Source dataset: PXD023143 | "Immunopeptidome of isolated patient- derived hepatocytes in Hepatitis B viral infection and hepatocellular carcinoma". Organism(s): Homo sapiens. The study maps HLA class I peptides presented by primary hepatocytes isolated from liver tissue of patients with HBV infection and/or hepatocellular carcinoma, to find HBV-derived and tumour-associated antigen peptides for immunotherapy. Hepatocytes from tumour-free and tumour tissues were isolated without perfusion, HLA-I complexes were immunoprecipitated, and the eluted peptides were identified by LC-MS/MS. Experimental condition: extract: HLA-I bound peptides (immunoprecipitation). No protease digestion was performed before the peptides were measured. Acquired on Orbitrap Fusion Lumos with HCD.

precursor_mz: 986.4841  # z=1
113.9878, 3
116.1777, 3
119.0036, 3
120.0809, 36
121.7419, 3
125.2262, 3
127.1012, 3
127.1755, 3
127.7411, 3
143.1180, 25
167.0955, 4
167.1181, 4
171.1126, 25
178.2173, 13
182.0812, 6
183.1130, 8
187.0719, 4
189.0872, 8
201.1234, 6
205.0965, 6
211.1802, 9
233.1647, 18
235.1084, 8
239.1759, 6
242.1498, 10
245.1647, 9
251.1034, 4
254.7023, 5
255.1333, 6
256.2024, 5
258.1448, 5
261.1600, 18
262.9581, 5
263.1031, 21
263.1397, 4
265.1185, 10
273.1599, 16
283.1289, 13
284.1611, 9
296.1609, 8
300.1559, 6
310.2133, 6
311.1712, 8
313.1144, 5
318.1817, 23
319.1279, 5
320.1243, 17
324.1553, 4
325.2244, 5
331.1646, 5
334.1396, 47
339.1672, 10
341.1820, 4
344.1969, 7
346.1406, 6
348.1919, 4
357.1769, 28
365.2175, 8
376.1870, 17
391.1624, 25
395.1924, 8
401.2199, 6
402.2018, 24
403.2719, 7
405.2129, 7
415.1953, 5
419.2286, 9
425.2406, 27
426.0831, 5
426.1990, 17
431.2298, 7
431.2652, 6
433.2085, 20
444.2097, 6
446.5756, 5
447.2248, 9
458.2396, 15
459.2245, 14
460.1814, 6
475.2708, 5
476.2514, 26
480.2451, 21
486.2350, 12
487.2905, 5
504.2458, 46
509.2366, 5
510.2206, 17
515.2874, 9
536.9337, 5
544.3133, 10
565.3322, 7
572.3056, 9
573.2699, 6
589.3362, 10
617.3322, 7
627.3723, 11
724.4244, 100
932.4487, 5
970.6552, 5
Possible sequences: {"GIADFLSTY": "high, 99%"}
Mods: none; Chemical formula: C46H67N9O15; Calculated monoisotopic mass: 985.4757 Da; Error: +1.2 ppm; Share of listed intensity explained: 24%; From protein: Fibrinogen gamma chain (FGG, P02679); Location: 50-58; Species: Homo sapiens; Observed mass: 985.477 Da; Residues the ladder does not order: G1-I2
Peak labels: imm(F) 120.0809; a(2)+ 143.1180; b(2)+ 171.1126; y(1)+ 182.0812; b(3)+ 242.1498; y(2)-H2O+ 265.1185; y(2)+ 283.1289; b(4)-H2O+ 339.1672; b(4)+ 357.1769; a(5)+ 476.2514; b(5)-H2O+ 486.2350; b(5)+ 504.2458; a(6)+ 589.3362; b(6)+ 617.3322